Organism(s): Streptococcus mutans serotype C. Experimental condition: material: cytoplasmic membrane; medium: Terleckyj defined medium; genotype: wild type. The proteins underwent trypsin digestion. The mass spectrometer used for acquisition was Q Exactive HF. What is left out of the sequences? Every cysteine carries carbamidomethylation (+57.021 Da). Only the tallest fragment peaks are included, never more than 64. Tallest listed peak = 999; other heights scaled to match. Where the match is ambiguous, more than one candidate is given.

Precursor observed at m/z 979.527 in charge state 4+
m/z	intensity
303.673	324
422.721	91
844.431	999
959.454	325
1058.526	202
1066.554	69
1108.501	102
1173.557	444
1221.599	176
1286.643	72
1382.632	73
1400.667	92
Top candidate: TIEQAHALDEILSKLNLKLDGVINIDVDPACLVER - weak, 60% or another sequence or form - weak, 40%
Matched peaks:
303.673	324	?
422.721	91	y7(2+)
844.431	999	y7
959.454	325	y8
1058.526	202	y9
1066.554	69	?
1108.501	102	?
1173.557	444	y10
1221.599	176	b11
1286.643	72	y11
1382.632	73	?
1400.667	92	y12